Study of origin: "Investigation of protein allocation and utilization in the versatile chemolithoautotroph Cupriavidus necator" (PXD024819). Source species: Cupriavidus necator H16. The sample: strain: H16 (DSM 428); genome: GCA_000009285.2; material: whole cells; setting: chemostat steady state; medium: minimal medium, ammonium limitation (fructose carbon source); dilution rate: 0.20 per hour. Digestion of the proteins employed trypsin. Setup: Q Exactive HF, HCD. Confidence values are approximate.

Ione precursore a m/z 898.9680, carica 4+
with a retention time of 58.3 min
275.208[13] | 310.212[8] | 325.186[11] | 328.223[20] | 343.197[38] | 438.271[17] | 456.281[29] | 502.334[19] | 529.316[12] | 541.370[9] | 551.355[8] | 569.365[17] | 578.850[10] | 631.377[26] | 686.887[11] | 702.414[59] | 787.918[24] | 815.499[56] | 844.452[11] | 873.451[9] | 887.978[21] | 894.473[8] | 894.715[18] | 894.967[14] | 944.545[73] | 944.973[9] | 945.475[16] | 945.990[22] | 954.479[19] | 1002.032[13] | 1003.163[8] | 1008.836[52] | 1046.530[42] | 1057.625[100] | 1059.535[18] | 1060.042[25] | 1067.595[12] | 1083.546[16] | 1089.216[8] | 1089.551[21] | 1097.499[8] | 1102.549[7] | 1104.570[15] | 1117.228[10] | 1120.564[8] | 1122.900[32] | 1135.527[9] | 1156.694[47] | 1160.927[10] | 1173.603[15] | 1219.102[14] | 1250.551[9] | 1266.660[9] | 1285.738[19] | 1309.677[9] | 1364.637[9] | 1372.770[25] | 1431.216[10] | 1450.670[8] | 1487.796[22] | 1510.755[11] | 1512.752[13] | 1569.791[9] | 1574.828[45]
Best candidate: LLTQIYNESGKVEDLDSLSDSEVLELAENLKK
Estimated probability: 0.99
Close rivals: none
PTMs: none
Theoretical neutral mass: 3591.8407 Da
Bonds covered: 23 of 31
Precursor neutral mass: 3591.843 Da
Order taken from the database: N7-E8, S9-K11, V12-E13, L15-D16, N29-L30
Identified fragments: {"y(9)": 1057.625, "y(8)": 944.545, "y(6)": 702.414, "y(7)": 815.499, "y(27)+++": 1008.836, "y(10)": 1156.694, "y(14)": 1574.828, "y(28)+++": 1046.530, "y(6)-NH3++": 343.197, "y(30)+++": 1122.900, "b(4)": 456.281, "y(5)": 631.377, "y(19)++ 13C": 1060.042, "y(12)": 1372.770, "y(14)++": 787.918, "y(13)": 1487.796, "y(29)+++ 13C": 1089.551, "y(16)++": 887.978, "b(3)": 328.223, "y(26)+++": 954.479, "y(4)": 502.334, "y(11)": 1285.738, "prec-NH3++++": 894.715, "y(19)++": 1059.535, "b(4)-H2O": 438.271, "b(5)": 569.365, "y(21)++": 1173.603, "prec-NH3++++ 13C": 894.967, "y(18)++": 1002.032, "y(2)": 275.208, "y(27)++": 1512.752, "y(9)++": 529.316, "y(12)++": 686.887, "y(15)++": 844.452, "y(26)++": 1431.216, "y(10)++": 578.850, "y(24)++": 1309.677, "y(24)+++": 873.451, "a(5)": 541.370, "b(3)-H2O": 310.212, "b(5)-H2O": 551.355, "y(29)+++": 1089.216, "prec-H2O++++": 894.473, "b(10)-NH3": 1102.549}